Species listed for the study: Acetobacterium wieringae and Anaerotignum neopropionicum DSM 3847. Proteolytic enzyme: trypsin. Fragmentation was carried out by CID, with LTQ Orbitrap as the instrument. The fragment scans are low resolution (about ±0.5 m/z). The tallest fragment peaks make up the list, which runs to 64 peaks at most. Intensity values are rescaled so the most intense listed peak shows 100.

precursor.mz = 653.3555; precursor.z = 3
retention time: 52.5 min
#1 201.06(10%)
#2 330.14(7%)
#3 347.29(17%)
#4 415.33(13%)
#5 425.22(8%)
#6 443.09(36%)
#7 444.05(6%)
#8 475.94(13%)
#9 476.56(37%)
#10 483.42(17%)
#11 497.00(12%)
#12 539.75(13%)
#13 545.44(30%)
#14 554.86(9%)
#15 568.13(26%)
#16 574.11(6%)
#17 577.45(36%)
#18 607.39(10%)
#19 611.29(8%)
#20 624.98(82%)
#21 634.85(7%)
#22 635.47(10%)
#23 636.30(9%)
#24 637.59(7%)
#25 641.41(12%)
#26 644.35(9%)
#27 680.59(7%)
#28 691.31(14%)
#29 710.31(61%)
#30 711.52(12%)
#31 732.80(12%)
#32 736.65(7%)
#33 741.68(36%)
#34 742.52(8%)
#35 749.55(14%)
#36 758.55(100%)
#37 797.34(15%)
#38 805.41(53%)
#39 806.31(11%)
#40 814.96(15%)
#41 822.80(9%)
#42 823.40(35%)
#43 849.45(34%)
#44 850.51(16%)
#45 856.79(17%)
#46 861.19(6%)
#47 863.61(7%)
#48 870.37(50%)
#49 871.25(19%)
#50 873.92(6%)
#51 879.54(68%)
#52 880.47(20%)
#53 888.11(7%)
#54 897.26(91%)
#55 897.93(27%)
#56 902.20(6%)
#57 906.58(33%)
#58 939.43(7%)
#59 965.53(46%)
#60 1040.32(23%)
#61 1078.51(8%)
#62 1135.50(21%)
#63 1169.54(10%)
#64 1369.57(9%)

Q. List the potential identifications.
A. {"SLEIPAVLGLC[Carbamidomethyl]DITETVK": "99%"}

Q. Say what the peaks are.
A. 758.55 -> y14^2, 624.98 -> y11^2, 879.54 -> y16^2, 710.31 -> b7 or y13^2, 805.41 -> y7, 965.53 -> y8, 741.68 -> b14^2, 443.09 -> b4, 577.45 -> b11^2 or y5, 823.40 -> b8, 906.58 -> b17^2, 568.13 -> y10^2 or b11-H2O^2, 1135.50 -> y10, 347.29 -> y3, 483.42 -> y8^2, 856.79 -> b16^2, 814.96 -> y15^2, 797.34 -> b15-H2O^2, 749.55 -> y14-H2O^2, 691.31 -> b13^2, 539.75 -> y9^2, 732.80 -> b14-H2O^2, 806.31 -> y7 iso1, 201.06 -> b2, 1078.51 -> y9, 425.22 -> b4-H2O, 611.29 -> b6, 634.85 -> b12^2, 444.05 -> b4 iso1

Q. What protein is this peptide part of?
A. Phosphoenolpyruvate-protein phosphotransferase (ptsI, A0A1F2PG68, Acetobacterium wieringae), residues 196 to 213.

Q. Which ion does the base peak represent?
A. The ion at m/z 758.55 is y14^2, corresponding to the last 14 residues (PAVLGLCDITETVK), charge 2+.